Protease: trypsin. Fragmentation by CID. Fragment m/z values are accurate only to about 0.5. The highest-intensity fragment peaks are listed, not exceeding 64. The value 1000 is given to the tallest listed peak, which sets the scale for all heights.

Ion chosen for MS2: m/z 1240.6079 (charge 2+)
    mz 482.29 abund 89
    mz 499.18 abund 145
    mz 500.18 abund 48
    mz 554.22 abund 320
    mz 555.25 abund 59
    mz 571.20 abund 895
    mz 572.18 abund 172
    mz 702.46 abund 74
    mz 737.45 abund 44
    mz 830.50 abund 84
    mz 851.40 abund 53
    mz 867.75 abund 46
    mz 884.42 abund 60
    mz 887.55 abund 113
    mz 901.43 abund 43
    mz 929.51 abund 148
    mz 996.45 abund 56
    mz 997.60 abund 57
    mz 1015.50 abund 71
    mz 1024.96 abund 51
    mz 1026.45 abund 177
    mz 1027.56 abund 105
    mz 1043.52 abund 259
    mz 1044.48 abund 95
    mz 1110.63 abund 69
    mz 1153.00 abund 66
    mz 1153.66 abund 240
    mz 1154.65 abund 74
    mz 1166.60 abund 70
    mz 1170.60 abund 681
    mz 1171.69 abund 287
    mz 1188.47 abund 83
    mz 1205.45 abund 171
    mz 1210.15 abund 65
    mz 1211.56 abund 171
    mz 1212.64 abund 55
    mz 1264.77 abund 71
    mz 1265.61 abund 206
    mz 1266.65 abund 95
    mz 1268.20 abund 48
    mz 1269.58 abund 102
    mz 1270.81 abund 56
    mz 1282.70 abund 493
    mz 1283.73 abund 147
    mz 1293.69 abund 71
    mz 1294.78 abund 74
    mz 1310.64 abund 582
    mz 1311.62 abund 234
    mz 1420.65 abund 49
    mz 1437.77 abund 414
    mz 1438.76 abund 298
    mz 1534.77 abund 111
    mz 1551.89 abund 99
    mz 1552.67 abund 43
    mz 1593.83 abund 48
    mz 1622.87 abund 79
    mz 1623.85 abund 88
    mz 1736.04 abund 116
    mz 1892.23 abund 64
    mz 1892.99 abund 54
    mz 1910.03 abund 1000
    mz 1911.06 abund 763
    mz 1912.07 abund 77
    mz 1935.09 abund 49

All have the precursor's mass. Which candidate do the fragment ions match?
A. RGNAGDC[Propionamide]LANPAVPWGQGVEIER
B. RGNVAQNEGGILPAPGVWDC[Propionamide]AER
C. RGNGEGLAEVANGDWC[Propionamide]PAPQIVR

Selected: A, RGNAGDC[Propionamide]LANPAVPWGQGVEIER.

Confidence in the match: 90%
What each peak is:
554.22,b6-NH3
555.25,b6-NH3 M+1
571.20,b6
572.18,b6 M+1
702.46,y6
830.50,y7
887.55,y8
901.43,a9
929.51,b9
1015.50,a10
1026.45,b10-NH3
1027.56,b10-NH3 M+1
1043.52,b10
1044.48,b10 M+1
1170.60,y10
1171.69,y10 M+1
1211.56,b12
1212.64,b12 M+1
1269.58,y11
1282.70,a13
1293.69,b13-NH3
1310.64,b13
1311.62,b13 M+1
1437.77,y13
1438.76,y13 M+1
1534.77,y14-NH3
1551.89,y14
1593.83,b15
1736.04,y16
1910.03,y17
1911.06,y17 M+1
1935.09,b19